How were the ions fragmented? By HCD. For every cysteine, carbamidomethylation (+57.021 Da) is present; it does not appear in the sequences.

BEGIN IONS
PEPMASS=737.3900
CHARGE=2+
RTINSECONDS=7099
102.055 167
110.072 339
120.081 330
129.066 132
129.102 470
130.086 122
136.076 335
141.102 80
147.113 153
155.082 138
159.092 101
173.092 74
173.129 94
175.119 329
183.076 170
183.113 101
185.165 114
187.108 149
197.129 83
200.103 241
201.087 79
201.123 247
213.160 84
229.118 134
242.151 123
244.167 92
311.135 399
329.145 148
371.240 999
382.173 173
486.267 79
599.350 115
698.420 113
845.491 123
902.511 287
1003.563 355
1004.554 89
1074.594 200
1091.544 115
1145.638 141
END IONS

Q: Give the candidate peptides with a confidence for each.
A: EAQAATGFVIDPVR - 99%

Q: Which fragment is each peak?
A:
m/z 175.119: y1
m/z 371.240: y3
m/z 486.267: y4
m/z 599.350: y5
m/z 698.420: y6
m/z 845.491: y7
m/z 902.511: y8
m/z 1003.563: y9
m/z 1074.594: y10
m/z 1145.638: y11
m/z 201.087: b2
m/z 329.145: b3
m/z 183.076: b2-H2O
m/z 311.135: b3-H2O
m/z 382.173: b4-H2O
m/z 102.055: a1
m/z 173.092: a2
m/z 185.165: internal VI-CO
m/z 197.129: internal PV
m/z 200.103: internal AQ
m/z 201.123: internal ID-CO
m/z 213.160: internal VI
m/z 229.118: internal ID
m/z 120.081: Imm-F

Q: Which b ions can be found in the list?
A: b2 and b3.

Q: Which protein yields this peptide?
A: Epiplakin (EPPK1, P58107), residues 2264 to 2277.

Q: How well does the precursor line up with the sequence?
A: Theoretical m/z = 737.3884, thus error = +2.1 ppm.